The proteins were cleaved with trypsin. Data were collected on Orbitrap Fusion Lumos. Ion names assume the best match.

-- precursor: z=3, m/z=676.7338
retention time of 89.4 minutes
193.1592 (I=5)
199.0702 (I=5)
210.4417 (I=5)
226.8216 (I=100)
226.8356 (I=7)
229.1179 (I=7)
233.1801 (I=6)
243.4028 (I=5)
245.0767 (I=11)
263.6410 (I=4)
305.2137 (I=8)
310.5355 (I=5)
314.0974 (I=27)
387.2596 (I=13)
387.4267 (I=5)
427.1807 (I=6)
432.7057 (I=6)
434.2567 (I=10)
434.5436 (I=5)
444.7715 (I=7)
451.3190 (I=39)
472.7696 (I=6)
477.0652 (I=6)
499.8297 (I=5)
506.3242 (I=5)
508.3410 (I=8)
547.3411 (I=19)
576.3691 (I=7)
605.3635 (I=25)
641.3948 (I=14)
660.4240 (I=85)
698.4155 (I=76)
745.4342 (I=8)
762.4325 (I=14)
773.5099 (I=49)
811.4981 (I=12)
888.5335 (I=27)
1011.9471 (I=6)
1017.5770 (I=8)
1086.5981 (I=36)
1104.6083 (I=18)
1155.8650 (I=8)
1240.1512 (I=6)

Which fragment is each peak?
m/z 451.3190: y1
m/z 641.3948: y2
m/z 698.4155: y3
m/z 811.4981: y4
m/z 434.2567: b1
m/z 547.3411: b2
m/z 660.4240: b3
m/z 773.5099: b4
m/z 888.5335: b5
m/z 1017.5770: b6
m/z 1104.6083: b7
m/z 1086.5981: b7-H2O
m/z 229.1179: int(ID)
m/z 245.0767: int(DE)
m/z 305.2137: tag ion

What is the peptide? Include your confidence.
[TMTpro]-ELLIDESLIGW[Trp->Kynurenin]K[TMTpro] (prob. 90%)

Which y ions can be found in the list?
y1, y2, y3 and y4.

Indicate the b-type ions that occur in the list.
b1, b2, b3, b4, b5, b6 and b7.